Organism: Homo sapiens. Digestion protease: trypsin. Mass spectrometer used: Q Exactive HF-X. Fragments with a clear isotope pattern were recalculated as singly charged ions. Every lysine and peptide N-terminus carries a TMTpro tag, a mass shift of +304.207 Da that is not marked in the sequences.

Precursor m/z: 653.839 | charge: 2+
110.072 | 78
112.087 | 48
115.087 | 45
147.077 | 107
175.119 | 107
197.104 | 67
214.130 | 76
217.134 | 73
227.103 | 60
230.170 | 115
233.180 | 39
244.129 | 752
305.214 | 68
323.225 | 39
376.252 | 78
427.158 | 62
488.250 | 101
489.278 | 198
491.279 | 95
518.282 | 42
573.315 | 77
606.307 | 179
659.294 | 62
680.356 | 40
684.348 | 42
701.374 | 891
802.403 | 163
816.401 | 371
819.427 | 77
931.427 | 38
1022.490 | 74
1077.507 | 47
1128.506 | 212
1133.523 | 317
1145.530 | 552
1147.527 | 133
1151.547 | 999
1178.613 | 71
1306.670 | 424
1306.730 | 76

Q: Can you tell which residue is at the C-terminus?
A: Q, that is, glutamine.

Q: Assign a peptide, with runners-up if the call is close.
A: {"ADDGRPFPQ": 0.99}

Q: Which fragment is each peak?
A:
112.087 → imm R-17
147.077 → y1
214.130 → int(GR)
227.103 → y2-17
244.129 → y2
305.214 → whole tag
376.252 → b1
488.250 → y4
491.279 → b2
606.307 → b3
684.348 → y6-17
701.374 → y6
802.403 → b5-17
816.401 → y7
819.427 → b5
931.427 → y8
1306.670 → precursor

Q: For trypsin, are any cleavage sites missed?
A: The peptide contains none.